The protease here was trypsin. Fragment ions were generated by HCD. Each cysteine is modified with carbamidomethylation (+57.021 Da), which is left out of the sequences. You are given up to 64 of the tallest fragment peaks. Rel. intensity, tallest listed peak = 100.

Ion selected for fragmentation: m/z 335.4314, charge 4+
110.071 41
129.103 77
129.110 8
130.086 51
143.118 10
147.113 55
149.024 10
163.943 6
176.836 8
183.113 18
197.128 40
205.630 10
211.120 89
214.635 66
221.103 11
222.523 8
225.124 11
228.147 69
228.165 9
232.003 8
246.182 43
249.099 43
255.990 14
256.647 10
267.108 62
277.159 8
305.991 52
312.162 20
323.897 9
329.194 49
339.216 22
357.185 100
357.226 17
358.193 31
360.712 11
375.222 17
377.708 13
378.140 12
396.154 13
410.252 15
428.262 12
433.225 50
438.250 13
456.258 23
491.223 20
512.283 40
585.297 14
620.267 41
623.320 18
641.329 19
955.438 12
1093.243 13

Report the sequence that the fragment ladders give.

Precursor neutral mass is 1337.696 Da (m/z 335.4314, charge state 4+).

y ladder as read from the C-terminus, with water plus a proton (19.018) as the base:
y1 147.113: +128.095 = K
y2 246.182: +99.069 = V
y3 375.222: +129.040 = E
y4 512.283: +137.061 = H
y5 641.329: +129.046 = E
Delta mass, final y ion to intact peptide (MH+): 697.37 = a stretch that the mass alone does not identify

Take a proton (1.007) as the start and read the b series from the N-terminus:
b2 228.147: +227.140 = a mass that would fit A + R, or L/I + N, or Q + V
b3 357.185: +129.038 = E
b4 456.258: +99.073 = V
b5 585.297: +129.039 = E

From b 585.297, y 641.329 and the neutral mass: 113.09 = L/I

What the steps support is <227.140>EVELEHEVK; they leave the rest open. L = Leu or Ile.

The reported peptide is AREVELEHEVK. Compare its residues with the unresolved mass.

- AR: calculated 227.138, observed 227.140
Calculated mass 1337.694 Da; observed 1337.696 Da.

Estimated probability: 99%
Fragment annotation:
147.113  y1
246.182  y2
375.222  y3
512.283  y4
256.647  y4++
641.329  y5
377.708  y6++
228.147  b2
357.185  b3
456.258  b4
585.297  b5
129.103  y1-H2O
130.086  y1-NH3
358.193  y3-NH3
623.320  y5-H2O
312.162  y5-H2O++
433.225  y7-H2O++
211.120  b2-NH3
438.250  b4-H2O
329.194  a3
428.262  a4
249.099  internal-EH-H2O
267.108  internal-EH
378.140  internal-EHE-H2O
396.154  internal-EHE
110.071  immonium H